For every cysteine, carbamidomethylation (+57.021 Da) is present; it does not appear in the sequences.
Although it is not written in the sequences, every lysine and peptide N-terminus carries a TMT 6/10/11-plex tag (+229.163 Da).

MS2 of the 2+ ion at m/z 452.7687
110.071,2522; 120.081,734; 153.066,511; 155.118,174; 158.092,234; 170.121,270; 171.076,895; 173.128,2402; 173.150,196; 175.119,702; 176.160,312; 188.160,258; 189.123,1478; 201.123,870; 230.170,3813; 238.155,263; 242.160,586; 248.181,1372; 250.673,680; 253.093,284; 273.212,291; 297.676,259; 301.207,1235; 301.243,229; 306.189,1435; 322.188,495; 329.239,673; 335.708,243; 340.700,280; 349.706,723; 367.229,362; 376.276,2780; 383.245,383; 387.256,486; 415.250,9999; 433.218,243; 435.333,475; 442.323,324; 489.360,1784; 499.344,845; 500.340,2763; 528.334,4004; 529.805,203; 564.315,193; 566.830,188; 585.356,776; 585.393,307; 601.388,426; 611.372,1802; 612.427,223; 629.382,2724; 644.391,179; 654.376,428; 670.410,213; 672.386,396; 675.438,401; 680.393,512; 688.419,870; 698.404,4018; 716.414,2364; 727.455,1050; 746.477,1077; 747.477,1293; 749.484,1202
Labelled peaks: 173.128 [internal SL-28], 189.123 [y2], 201.123 [internal SL], 230.170 [whole tag], 273.212 [a1], 301.207 [b1], 387.256 [a2], 415.250 [b2], 500.340 [a3], 528.334 [b3], 601.388 [a4], 611.372 [b4-18], 629.382 [b4], 688.419 [a5], 698.404 [b5-18], 716.414 [b5]
Peptide: ANITSLG (prob. 0.90)
Calculated mass: 903.5228 Da | Precursor mass error: +0.0 ppm | Share of listed intensity explained: 57% | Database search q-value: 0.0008 | Precursor neutral mass: 903.523 Da | Order taken from the database: L6-G7

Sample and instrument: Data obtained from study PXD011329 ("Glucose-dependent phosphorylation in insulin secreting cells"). In terms of species, the sample is from Rattus norvegicus. Sample conditions: strain: INS-1E; material: cell lysate; medium: Krebs-Ringer bicarbonate HEPES buffer; multiplexed conditions: high glucose 16.7 mM and low glucose 2.5 mM at 5, 30 and 60 min. Digestion: trypsin. MS/MS acquired on LTQ Orbitrap Elite.